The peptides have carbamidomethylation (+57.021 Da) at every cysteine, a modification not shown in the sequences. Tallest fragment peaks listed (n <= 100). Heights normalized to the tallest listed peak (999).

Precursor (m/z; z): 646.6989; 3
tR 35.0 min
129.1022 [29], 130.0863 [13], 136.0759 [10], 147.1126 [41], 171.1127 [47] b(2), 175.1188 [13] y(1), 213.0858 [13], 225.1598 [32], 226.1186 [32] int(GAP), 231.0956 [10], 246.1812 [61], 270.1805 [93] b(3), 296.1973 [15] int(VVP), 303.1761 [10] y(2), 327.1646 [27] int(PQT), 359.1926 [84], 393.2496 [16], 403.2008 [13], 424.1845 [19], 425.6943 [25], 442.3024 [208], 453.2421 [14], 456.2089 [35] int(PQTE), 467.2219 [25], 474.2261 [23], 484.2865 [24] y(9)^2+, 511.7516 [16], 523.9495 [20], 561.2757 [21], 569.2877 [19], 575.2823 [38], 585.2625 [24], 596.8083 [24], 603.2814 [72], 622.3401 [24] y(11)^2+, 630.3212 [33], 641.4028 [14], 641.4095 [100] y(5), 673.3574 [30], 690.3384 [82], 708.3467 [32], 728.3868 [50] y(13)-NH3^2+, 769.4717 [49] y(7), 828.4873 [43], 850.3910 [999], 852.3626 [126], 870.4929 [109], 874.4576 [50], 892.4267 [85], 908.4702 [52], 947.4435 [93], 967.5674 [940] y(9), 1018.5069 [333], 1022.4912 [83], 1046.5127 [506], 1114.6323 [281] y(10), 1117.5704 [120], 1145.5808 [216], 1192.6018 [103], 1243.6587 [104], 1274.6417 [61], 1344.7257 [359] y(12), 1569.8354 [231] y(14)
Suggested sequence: VAVVPQTEFPTGAPLKQR
Match probability: 0.99
Chemical formula: C88H144N24O25
Calculated mass: 1937.0734 Da
Matched intensity: 36%
Bonds covered: 11 of 17
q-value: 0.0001
Source protein: Uncharacterized protein (CHLRE_09g415550v5, A8J4Z4)
Residues: 451-468
Order not fixed by the main ion series: V1-A2, P5-Q6, P10-T11, G12-A13, P14-K16

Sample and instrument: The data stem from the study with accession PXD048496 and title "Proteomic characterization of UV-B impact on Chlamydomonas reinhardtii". The sample was prepared from Chlamydomonas reinhardtii. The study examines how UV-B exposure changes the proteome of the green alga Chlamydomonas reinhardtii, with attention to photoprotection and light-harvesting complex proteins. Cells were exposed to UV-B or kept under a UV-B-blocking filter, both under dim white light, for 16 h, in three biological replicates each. Cells disrupted with glass beads; membrane-enriched pellet solubilized in SDS/Laemmli, stacked in NuPAGE gel, in-gel trypsin digestion; nanoLC-MS/MS on a C18 column with 120-min gradient, Q Exactive HF, label-free. Sample conditions: material: cells, membrane-enriched pellet; treatment: UV-B; time: 16 h; medium: High Salt Medium. Proteolysis: trypsin. Data acquired on Q Exactive HF.